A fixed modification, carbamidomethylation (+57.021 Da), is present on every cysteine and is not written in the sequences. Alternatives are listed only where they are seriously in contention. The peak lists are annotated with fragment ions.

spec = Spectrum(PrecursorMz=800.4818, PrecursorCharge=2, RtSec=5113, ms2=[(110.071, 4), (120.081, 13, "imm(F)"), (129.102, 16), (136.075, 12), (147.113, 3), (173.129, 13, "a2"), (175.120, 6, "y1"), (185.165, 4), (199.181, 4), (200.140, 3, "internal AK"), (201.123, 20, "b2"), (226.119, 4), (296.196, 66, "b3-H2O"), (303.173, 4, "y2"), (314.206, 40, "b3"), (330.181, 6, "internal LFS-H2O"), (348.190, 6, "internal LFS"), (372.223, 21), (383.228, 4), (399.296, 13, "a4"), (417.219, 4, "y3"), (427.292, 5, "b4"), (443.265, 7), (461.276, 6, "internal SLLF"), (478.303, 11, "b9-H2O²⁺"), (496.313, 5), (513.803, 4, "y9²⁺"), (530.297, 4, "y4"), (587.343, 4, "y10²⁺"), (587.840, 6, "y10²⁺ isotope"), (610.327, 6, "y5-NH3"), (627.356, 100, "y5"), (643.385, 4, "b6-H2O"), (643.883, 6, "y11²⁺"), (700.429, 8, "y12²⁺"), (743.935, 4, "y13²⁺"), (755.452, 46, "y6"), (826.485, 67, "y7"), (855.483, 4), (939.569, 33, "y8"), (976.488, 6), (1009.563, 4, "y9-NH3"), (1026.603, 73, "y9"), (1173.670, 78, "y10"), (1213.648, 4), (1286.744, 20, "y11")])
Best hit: LSLLFSLAKPLNQR
P(correct): 0.99
Mods: none | Chemical formula: C74H126N20O19 | Theoretical neutral mass: 1598.9508 Da | Precursor error: -1.1 ppm | Share of listed intensity explained: 88% | Bond coverage: 13 of 13 | Measured neutral mass: 1598.949 Da | Residues the ladder does not order: none

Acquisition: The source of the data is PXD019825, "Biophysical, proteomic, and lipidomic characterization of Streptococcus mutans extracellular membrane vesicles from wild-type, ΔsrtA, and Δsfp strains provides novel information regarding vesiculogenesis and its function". Derived from Streptococcus mutans serotype C. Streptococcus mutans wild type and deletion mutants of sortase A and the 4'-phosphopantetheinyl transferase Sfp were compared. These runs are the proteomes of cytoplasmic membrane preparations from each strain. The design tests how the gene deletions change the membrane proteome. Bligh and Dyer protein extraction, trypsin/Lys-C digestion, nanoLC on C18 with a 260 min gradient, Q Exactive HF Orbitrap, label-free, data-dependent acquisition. Sample details: material: cytoplasmic membrane; medium: Terleckyj defined medium; genotype: srtA deletion. Enzyme used for proteolysis: trypsin. Spectra from Q Exactive HF.